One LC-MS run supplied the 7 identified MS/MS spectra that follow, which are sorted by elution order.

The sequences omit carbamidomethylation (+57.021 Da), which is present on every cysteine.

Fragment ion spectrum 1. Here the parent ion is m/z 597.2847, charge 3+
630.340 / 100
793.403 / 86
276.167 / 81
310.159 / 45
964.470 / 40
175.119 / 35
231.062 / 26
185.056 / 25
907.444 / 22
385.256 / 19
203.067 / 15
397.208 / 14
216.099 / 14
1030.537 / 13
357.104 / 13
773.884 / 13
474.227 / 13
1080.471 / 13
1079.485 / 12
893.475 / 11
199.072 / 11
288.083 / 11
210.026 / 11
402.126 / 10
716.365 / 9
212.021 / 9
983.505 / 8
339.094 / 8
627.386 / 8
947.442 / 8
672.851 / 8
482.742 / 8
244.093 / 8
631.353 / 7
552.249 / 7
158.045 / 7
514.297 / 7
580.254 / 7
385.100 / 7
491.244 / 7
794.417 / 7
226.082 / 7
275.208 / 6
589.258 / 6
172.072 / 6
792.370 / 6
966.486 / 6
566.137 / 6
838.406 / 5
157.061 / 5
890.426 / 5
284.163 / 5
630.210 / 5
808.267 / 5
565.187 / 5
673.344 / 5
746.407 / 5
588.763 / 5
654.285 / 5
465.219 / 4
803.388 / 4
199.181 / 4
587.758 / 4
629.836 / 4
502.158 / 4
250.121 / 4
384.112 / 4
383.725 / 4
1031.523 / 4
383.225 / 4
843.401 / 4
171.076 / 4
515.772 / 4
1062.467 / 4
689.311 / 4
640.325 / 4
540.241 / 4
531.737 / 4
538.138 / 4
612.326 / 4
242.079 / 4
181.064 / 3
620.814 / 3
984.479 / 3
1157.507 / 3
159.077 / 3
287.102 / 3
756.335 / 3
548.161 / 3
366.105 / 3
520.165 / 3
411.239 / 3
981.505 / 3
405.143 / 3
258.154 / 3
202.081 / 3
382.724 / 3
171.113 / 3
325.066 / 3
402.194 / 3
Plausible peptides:
  NEDSSNIHFDENIKK (0.90)
Precursor error: +2.5 ppm; Explained intensity: 10%
Fragment assignments: 216.10: a2; 226.08: b2-18; 244.09: b2; 275.21: y2; 515.77: y8(2+); 672.85: y11(2+); 716.37: y12(2+); 746.41: y6; 773.88: y13(2+); 838.41: y14(2+); 893.48: y7; 1030.54: y8

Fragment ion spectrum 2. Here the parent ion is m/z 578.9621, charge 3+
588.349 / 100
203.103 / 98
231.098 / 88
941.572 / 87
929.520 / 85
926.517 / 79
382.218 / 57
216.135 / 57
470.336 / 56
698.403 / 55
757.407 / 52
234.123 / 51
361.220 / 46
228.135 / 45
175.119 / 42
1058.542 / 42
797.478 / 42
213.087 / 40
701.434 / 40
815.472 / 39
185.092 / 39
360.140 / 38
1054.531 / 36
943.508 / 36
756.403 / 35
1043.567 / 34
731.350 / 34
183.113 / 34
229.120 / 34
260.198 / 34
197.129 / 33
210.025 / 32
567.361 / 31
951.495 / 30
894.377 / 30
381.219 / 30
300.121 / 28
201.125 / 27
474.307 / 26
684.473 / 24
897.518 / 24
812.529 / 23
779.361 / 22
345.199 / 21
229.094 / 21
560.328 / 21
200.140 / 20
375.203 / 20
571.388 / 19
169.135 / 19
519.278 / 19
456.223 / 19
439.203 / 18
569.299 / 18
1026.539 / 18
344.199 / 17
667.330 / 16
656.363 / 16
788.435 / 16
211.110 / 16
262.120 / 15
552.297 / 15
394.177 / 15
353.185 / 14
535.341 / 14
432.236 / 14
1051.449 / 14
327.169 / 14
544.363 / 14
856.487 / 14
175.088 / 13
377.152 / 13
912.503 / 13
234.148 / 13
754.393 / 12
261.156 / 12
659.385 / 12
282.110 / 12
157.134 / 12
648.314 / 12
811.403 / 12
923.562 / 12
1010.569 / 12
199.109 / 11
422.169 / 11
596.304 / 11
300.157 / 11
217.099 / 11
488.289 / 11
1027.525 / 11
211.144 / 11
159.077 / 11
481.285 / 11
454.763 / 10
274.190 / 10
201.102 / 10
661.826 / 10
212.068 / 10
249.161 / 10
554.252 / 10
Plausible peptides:
  IDALDQQYEDQLRK (0.90)
Precursor error: +3.5 ppm; Explained intensity: 7%
Fragment assignments: 200.14: y3-17(2+); 201.13: a2; 211.11: b2-18; 229.12: b2; 300.16: b3; 544.36: y4; 659.39: y5; 661.83: y10(2+); 788.44: y6; 811.40: y13(2+); 951.50: y7
Probable co-eluting peptide: INNNINISVR, charge 2, m/z 578.83; its peaks: 175.12: y1; 228.14: b2; 274.19: y2; 361.22: y3; 456.22: b4; 474.31: y4; 588.35: y5; 701.43: y6; 929.52: y8; 1043.57: y9

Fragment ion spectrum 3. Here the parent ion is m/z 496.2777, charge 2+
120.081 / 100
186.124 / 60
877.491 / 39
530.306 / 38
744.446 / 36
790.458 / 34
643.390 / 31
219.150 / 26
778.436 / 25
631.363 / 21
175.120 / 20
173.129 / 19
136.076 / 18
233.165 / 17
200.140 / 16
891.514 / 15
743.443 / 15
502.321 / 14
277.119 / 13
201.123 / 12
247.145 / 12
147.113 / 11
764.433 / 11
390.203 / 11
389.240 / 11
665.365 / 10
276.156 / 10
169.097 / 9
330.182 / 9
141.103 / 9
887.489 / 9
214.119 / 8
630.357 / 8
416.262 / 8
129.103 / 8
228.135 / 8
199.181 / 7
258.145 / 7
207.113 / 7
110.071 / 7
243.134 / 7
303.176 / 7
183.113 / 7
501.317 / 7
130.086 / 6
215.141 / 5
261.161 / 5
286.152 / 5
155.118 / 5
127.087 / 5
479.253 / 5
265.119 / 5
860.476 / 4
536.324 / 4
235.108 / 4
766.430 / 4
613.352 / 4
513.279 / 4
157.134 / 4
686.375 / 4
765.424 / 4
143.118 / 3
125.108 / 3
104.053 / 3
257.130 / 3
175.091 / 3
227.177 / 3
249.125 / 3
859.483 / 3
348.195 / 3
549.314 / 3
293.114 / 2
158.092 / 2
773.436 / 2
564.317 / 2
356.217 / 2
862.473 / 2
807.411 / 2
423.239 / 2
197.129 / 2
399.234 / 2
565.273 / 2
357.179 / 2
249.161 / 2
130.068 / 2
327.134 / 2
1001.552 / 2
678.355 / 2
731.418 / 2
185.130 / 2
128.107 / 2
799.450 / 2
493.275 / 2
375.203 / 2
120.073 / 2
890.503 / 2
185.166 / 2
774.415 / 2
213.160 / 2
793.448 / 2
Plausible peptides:
  NVFEIIEK (0.99)
Precursor error: +2.3 ppm; Explained intensity: 33%
Fragment assignments: 120.08: Imm-F; 129.10: y1-18; 130.09: y1-17; 147.11: y1; 186.12: a2; 214.12: b2; 258.15: y2-18; 276.16: y2; 356.22: int EII; 389.24: y3; 390.20: int FEI; 502.32: y4; 613.35: y5-18; 631.36: y5; 778.44: y6; 859.48: y7-18; 860.48: y7-17
Probable co-eluting peptide: LSFLNIQR, charge 2, m/z 495.79; its peaks: 175.12: y1; 201.12: b2; 303.18: y2; 416.26: y3; 530.31: y4; 643.39: y5; 790.46: y6; 877.49: y7

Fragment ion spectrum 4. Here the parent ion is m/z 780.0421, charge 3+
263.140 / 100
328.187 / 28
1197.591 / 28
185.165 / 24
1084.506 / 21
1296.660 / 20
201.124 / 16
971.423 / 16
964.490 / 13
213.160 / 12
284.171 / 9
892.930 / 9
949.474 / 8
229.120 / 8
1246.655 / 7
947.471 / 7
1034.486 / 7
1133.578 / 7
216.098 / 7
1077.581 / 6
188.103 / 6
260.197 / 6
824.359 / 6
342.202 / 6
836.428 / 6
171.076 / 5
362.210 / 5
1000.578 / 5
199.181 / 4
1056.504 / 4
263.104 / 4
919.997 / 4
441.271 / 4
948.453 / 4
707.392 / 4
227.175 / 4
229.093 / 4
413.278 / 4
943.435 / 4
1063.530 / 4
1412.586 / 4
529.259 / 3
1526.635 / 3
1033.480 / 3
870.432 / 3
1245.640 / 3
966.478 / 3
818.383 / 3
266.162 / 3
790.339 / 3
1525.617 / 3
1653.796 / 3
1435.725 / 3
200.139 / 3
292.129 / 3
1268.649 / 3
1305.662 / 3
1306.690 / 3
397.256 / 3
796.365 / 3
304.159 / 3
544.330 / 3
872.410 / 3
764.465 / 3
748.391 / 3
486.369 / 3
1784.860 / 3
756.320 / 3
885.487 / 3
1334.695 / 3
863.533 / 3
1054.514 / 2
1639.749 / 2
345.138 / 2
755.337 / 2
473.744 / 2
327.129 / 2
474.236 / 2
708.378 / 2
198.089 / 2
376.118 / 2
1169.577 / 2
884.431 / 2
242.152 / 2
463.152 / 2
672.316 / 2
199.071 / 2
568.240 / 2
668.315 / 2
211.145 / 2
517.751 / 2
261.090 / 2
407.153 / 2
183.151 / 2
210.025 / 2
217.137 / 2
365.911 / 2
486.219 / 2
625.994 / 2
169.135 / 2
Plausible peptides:
  NTENNLSMEDLIQEYFIHK (0.90)
Precursor error: +4.2 ppm; Explained intensity: 15%
Fragment assignments: 188.10: a2; 198.09: b2-18; 199.07: b2-17; 216.10: b2; 266.16: y2-18; 284.17: y2; 327.13: b3-18; 345.14: b3; 397.26: y3; 473.74: y7-18(2+); 474.24: y7-17(2+); 544.33: y4; 707.39: y5; 755.34: b7-18; 756.32: b7-17; 818.38: y13-17(2+); 836.43: y6; 947.47: y7-17; 964.49: y7; 1077.58: y8; 1305.66: y10

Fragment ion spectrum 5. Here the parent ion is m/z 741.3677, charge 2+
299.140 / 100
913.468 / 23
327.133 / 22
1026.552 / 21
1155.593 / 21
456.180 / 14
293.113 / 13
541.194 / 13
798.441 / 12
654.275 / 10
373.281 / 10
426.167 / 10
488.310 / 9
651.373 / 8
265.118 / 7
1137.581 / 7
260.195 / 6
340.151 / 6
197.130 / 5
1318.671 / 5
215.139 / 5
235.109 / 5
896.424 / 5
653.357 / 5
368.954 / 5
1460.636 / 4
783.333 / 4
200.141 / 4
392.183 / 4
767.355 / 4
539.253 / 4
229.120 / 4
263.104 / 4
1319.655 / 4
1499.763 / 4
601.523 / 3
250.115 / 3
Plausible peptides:
  YYEIDFYDLLK (0.99)
Precursor error: +5.6 ppm; Explained intensity: 82%
Fragment assignments: 229.12: int ID; 235.11: int DF-28; 260.20: y2; 263.10: int DF; 265.12: int YE-28; 293.11: int YE; 299.14: a2; 327.13: b2; 373.28: y3; 392.18: int YDL; 426.17: int DFY; 456.18: b3; 488.31: y4; 539.25: int IDFY; 541.19: int DFYD; 651.37: y5; 798.44: y6; 913.47: y7; 1026.55: y8; 1137.58: y9-18; 1155.59: y9; 1318.67: y10

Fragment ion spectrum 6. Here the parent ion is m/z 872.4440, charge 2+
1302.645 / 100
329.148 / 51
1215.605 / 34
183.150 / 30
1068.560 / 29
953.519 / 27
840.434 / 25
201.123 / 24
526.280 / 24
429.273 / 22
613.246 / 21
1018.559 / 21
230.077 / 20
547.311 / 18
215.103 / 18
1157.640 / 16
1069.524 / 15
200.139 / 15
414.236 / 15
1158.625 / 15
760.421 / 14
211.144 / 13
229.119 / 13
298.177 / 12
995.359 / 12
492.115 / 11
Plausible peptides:
  VDNISFDLNSIGFFR (0.99)
Precursor error: +6.1 ppm; Explained intensity: 59%
Fragment assignments: 201.12: int IS; 215.10: b2; 229.12: int DL; 230.08: int DN; 329.15: b3; 526.28: y4; 840.43: y7; 953.52: y8; 1068.56: y9; 1215.61: y10; 1302.65: y11

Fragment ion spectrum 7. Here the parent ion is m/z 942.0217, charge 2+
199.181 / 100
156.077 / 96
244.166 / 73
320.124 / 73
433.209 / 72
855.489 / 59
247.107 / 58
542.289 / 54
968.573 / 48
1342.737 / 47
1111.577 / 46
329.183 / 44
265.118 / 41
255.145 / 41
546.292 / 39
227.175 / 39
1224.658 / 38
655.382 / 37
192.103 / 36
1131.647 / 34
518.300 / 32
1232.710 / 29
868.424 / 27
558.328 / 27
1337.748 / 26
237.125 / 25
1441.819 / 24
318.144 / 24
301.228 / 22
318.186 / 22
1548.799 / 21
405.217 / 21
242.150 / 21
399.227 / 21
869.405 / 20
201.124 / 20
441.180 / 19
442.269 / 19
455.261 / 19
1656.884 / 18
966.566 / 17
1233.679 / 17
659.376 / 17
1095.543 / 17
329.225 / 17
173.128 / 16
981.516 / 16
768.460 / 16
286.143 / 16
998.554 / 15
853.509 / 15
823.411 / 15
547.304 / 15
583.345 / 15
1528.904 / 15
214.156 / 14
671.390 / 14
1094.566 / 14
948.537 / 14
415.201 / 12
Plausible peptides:
  IIDGFLINYYISNIPK (0.90)
Precursor error: +2.6 ppm; Explained intensity: 36%
Fragment assignments: 199.18: a2; 227.18: b2; 244.17: y2; 320.12: int DGF; 399.23: b4; 433.21: int IDGF; 441.18: int NYY; 518.30: a5; 546.29: b5; 558.33: y5; 659.38: b6; 1094.57: y9-17; 1111.58: y9; 1224.66: y10; 1337.75: y11; 1656.88: y14

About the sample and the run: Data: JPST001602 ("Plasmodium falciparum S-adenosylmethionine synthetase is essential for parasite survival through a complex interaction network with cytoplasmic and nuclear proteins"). Recorded for this sample: organism: Plasmodium falciparum; strain: NF54; extract: streptavidin pull-down of biotinylated proteins; method: nanoLC-MS/MS Orbitrap Exploris 480 DDA positive mode. Protease for the digest: trypsin. The fragments were produced by HCD.